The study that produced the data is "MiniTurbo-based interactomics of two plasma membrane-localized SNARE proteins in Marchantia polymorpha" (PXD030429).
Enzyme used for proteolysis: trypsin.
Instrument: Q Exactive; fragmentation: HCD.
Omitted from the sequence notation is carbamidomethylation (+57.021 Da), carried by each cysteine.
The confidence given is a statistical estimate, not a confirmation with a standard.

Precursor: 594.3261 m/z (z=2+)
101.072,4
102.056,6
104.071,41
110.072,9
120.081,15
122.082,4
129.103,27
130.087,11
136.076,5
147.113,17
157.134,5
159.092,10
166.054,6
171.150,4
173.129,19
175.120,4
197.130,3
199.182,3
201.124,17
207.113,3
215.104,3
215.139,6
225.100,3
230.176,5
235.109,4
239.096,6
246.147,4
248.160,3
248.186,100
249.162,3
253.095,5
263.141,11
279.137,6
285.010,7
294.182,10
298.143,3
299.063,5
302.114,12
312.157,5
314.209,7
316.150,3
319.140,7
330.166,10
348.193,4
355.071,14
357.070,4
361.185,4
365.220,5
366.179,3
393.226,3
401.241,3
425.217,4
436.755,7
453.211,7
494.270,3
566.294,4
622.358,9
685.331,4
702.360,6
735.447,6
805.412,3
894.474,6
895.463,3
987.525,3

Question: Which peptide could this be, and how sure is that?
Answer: SLDHLGTVAFK (very high, 99%)

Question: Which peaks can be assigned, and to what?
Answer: 110.072 (imm. H), 120.081 (imm. F), 129.103 (y1-H2O), 130.087 (y1-NH3), 147.113 (y1), 173.129 (a2), 201.124 (b2), 294.182 (y2), 298.143 (b3-H2O), 316.150 (b3), 348.193 (y3-NH3), 365.220 (y3), 366.179 (internal LDH), 425.217 (a4), 436.755 (y8 2+), 453.211 (b4), 494.270 (y9 2+), 566.294 (b5), 622.358 (y6), 735.447 (y7), 894.474 (b9), 987.525 (y9)

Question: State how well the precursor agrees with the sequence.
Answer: Computed m/z 594.3246, giving +2.5 ppm error.

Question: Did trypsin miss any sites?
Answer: None were missed.